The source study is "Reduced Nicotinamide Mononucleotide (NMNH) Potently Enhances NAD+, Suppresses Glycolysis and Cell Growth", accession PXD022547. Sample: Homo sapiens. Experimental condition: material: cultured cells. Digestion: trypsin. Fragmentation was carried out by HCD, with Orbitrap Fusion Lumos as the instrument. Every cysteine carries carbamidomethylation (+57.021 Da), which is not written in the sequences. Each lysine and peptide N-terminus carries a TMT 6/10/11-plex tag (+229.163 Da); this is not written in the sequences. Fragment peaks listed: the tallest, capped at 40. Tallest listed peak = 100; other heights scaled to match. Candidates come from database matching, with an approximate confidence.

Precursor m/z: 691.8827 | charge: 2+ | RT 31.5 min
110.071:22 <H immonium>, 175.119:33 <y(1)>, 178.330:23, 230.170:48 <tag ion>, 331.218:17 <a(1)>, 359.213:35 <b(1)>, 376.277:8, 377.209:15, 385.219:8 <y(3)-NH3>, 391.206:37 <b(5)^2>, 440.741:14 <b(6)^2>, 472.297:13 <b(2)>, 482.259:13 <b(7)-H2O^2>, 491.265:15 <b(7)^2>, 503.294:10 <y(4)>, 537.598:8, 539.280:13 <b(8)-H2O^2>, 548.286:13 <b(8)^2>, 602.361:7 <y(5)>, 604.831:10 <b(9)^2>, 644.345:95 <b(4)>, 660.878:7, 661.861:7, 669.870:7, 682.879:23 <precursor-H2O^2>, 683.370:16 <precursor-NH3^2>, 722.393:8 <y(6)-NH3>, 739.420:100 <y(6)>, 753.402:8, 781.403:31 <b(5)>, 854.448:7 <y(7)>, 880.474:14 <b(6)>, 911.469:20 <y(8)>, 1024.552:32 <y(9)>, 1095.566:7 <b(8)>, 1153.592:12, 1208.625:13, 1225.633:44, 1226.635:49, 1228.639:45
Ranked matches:
#1 ELGDHVTNLR 0.99
Modifications: only the fixed ones; Error: -0.6 ppm; Matched intensity: 73%; Backbone bonds with an ion: 9 of 9; Source protein: Ferritin heavy chain (FTH1, P02794); Location: 148-157; Protein's organism: Homo sapiens; Measured neutral mass: 1381.751 Da